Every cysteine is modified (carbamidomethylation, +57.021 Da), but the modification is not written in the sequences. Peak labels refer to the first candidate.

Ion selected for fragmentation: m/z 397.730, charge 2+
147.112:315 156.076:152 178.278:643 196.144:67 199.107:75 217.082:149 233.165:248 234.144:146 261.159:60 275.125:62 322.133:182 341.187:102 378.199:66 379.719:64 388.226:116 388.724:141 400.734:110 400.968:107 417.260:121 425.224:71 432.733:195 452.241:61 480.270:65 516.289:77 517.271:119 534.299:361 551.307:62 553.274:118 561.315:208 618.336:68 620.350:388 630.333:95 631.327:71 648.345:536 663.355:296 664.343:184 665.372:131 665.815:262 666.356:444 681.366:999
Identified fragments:
| m/z | ion |
|---|---|
| 147.112 | y_1 |
| 234.144 | y_2 |
| 378.199 | y_4 |
| 534.299 | y_5 |
| 681.366 | y_6 |
| 341.187 | y_6++ |
| 261.159 | b_2 |
| 417.260 | b_3 |
| 561.315 | b_5 |
| 648.345 | b_6 |
| 516.289 | y_5-H2O |
| 517.271 | y_5-NH3 |
| 663.355 | y_6-H2O |
| 664.343 | y_6-NH3 |
| 630.333 | b_6-H2O |
| 233.165 | a_2 |
| 620.350 | a_6 |
| 388.724 | precursor-H2O++ |
Assignment: LFRSGSK (near certain, 98%)
PTMs: none | Formula: C35H59N11O10 | Calculated monoisotopic mass: 793.4446 Da | Matched intensity: 58% | Precursor neutral mass: 793.445 Da | Residues whose order the peaks leave open: S4-G5

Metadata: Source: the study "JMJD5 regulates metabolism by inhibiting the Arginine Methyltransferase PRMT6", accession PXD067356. The study covers Homo sapiens and Mus musculus. Sample details: genotype: JMJD5 wild type. Proteolysis was carried out with trypsin. The fragmentation method was HCD, and the measurements were made on Orbitrap Fusion Lumos.